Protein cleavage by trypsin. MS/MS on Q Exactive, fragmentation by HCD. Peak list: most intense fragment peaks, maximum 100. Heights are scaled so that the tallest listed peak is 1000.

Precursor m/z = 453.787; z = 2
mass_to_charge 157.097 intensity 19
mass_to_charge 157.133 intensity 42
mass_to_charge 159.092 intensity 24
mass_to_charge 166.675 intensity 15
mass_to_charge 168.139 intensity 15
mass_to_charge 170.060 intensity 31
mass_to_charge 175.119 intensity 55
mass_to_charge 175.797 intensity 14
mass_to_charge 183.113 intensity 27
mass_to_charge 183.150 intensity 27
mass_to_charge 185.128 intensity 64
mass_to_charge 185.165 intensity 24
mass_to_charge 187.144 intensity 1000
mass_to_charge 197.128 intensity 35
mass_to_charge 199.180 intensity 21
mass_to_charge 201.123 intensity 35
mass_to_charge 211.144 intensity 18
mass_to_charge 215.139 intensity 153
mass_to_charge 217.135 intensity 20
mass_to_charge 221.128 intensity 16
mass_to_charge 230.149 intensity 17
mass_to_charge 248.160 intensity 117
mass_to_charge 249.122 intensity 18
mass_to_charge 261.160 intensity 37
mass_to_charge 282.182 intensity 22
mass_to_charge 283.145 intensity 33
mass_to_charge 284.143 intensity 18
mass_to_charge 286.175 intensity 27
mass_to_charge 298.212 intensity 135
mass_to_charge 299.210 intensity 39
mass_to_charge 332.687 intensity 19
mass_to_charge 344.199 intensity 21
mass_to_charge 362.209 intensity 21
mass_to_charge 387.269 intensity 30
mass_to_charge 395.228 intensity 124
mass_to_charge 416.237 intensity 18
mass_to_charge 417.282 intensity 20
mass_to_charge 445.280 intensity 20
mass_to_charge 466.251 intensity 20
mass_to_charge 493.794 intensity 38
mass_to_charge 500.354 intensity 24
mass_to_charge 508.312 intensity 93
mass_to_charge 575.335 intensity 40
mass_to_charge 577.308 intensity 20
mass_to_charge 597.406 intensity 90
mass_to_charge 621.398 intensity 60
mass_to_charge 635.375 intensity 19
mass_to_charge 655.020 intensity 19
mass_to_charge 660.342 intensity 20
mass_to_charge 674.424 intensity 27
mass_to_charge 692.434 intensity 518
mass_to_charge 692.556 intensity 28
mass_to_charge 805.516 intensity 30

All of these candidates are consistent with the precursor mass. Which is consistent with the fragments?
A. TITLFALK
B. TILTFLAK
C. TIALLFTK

TIALLFTK, option C. b and y ion matches: 3 for A, 3 for B and 8 for C.

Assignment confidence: very high
Peak annotations: 248.160 -> y(2) +TK; 395.228 -> y(3) +F; 508.312 -> y(4) +L; 621.398 -> y(5) +L; 692.434 -> y(6) +A; 805.516 -> y(7) +I; 215.139 -> b(2) +TI; 286.175 -> b(3) +A; 230.149 -> y(2)-H2O; 674.424 -> y(6)-H2O; 197.128 -> b(2)-H2O; 187.144 -> a(2); 157.133 -> int. IA-CO; 185.128 -> int. IA; 221.128 -> int. FT-CO; 249.122 -> int. FT; 261.160 -> int. LF; 298.212 -> int. IAL; 344.199 -> int. LFT-H2O; 362.209 -> int. LFT; 445.280 -> int. ALLF